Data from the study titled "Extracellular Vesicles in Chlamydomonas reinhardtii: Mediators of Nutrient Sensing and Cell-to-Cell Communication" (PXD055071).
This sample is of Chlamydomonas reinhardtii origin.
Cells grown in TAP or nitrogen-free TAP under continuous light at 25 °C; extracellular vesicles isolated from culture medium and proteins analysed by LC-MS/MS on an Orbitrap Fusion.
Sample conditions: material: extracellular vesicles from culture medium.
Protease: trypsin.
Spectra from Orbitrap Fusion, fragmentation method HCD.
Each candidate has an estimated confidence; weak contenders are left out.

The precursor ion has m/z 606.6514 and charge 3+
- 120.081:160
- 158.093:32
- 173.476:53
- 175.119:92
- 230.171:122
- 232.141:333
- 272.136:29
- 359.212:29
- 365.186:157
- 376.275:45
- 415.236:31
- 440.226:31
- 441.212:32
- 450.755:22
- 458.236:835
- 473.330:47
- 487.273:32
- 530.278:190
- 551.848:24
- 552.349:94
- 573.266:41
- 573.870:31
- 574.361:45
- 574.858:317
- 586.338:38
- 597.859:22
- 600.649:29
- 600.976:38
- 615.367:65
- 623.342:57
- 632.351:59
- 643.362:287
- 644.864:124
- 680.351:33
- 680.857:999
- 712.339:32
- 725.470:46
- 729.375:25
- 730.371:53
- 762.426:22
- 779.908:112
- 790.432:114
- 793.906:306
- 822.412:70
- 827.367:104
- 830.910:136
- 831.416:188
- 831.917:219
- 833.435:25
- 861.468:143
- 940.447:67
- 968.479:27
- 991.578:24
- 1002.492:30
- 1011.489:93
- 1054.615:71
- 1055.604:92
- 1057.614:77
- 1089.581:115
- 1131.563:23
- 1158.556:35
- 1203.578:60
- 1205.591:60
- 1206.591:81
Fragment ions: 175.119 y1 +R; 232.141 y2 +G; 458.236 y4 +PE; 573.266 y5 +D; 365.186 y6^2 +R; 730.371 y13^2; 359.212 b1 +(+229.16)-E; 530.278 b3 +GN; 643.362 b4 +L; 790.432 b5 +F; 861.468 b6 +A; 1089.581 b8 +LD; 623.342 b9^2 +R; 680.857 b10^2 +D; 793.906 b12^2 +PE; 822.412 b13^2 +G; 158.093 y1-NH3; 440.226 y4-H2O; 441.212 y4-NH3; 712.339 y6-NH3; 827.367 y7-NH3; 940.447 y8-NH3; 1011.489 y9-NH3; 1158.556 y10-NH3; 615.367 a4; 600.649 p-H2O^3; 600.976 p-NH3^3; 272.136 DR internal; 120.081 imm. F; 230.171 intact tag
Best candidate: (+229.16)-EGNLFALDRDPEGR 0.99
PTMs: a TMT 6/10/11-plex tag on the N-terminus
Elemental formula: C75[13C]4H125N22[15N]O26
Matched intensity: 67%
Taxon: Chlamydomonas reinhardtii
Neutral mass: 1816.932 Da